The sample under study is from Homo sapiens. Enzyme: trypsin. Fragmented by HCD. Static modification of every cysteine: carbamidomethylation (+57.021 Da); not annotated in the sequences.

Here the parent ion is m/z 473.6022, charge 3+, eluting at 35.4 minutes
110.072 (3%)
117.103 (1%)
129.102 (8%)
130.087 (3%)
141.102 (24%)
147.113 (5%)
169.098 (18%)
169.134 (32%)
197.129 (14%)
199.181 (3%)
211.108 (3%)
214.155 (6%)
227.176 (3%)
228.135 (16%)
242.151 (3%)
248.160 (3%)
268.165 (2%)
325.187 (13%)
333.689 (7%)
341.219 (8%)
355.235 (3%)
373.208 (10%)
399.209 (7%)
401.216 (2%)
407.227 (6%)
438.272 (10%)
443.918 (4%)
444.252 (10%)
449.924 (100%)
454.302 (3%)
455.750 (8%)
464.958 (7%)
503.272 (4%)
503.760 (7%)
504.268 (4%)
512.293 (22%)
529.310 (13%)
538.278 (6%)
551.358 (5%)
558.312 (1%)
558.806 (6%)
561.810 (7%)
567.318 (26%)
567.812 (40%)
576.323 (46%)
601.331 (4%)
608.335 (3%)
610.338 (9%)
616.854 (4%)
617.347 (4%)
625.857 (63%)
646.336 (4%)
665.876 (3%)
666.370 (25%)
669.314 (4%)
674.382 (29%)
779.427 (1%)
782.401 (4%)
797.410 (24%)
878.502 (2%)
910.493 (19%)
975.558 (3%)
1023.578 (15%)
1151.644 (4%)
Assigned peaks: y1+ +K (147.113) | y3+ +PE (373.208) | y4+ +R (529.310) | y5+ +H (666.370) | y5++ (333.689) | y6+ +M (797.410) | y6++ (399.209) | y7+ +L (910.493) | y7++ (455.750) | y8+ +L (1023.578) | y8++ (512.293) | y9+ +Q (1151.644) | y9++ (576.323) | y10++ +V (625.857) | y11++ +P (674.382) | y11+++ (449.924) | b2+ +AP (169.098) | b3+ +V (268.165) | y1-H2O+ (129.102) | y1-NH3+ (130.087) | y9-H2O++ (567.318) | y9-NH3++ (567.812) | y10-H2O++ (616.854) | y10-NH3++ (617.347) | y11-NH3++ (665.876) | a2+ (141.102) | internal PV-CO (169.134) | internal PV (197.129) | internal LL-CO (199.181) | internal QL-CO (214.155) | internal LL (227.176) | internal VQ (228.135) | internal QL (242.151) | internal PVQ (325.187) | internal VQL (341.219) | internal QLL (355.235) | internal PVQL (438.272) | internal VQLL (454.302) | internal PVQLL (551.358) | immonium H (110.072)
Best match: APVQLLMHRPEK
How sure: 0.99
Runners-up: none close
Formula: C63H107N19O16S
Calculated mass: 1417.7864 Da
Mass error: -1.1 ppm
Bonds covered: 10 of 11
From protein: Protein Largen (PRR16, Q569H4)
Species: Homo sapiens
Stretches of unproven order: P10-E11